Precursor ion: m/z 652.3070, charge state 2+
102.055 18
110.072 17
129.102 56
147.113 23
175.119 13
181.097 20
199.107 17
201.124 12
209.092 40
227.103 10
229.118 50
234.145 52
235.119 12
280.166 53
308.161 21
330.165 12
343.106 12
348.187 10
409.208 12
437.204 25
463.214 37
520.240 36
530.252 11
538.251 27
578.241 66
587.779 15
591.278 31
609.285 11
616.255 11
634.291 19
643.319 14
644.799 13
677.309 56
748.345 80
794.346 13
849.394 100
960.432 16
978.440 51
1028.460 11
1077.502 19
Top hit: EPVETAVDN[Deamidated]NSK
Conf.: 75%
Also possible: EPVETAVDNN[Deamidated]SK (25%)
These differ only in where the modification sits.
Taxon: Homo sapiens
Fragment assignments for the first candidate:
102.055,a1
129.102,y1-H2O
147.113,y1
199.107,a2
201.124,int(VE-CO)
209.092,b2-H2O
227.103,b2
229.118,int(VE)
234.145,y2
308.161,b3-H2O
330.165,int(VET)
348.187,y3
437.204,b4-H2O
463.214,y4
530.252,y10-H2O 2+
538.251,b5-H2O
578.241,y5
587.779,y11 2+
609.285,b6-H2O
677.309,y6
748.345,y7
849.394,y8
960.432,y9-H2O
978.440,y9
1077.502,y10

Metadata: The biological source of the sample is Homo sapiens. Recorded for this sample: material: glioblastoma cell line cells. Peptide fragmentation: HCD.